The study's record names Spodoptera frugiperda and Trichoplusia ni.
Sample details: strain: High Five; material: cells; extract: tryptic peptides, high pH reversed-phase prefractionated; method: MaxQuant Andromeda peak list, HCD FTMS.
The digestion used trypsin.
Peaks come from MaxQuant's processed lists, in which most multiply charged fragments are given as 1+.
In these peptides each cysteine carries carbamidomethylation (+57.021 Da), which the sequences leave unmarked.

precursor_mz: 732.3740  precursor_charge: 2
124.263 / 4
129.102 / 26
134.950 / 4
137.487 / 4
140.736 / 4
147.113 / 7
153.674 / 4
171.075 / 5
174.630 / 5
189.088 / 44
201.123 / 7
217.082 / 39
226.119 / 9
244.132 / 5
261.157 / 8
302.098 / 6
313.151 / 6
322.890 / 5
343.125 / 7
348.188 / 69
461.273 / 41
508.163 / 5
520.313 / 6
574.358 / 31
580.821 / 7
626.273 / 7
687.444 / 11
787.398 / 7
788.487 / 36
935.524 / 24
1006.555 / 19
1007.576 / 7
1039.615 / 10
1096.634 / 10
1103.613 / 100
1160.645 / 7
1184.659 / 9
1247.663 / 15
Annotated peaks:
- y10, 1103.613
- y3, 348.188
- a2, 189.088
- y4, 461.273
- b2, 217.082
- y7, 788.487
- y5, 574.358
- y1-18, 129.102
- y8, 935.524
- y9, 1006.555
- y12, 1247.663
- y6, 687.444
- y11-64, 1096.634
- y10-64, 1039.615
- internal GPA, 226.119
- y2, 261.157
- y1, 147.113
- y11, 1160.645
- internal IS, 201.123
- y11(2+), 580.821
- b4-18, 343.125
- internal SGPA, 313.151
- y2-17, 244.132
Suggested sequence: SESGPAM(ox)TLLISNK
Assignment confidence: high, 99%
Competing matches: none
Monoisotopic mass: 1462.7337 Da
Precursor mass error: -0.2 ppm
Intensity explained: 87%
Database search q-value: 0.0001
Observed mass: 1462.733 Da
Order not shown by the fragments: S1-E2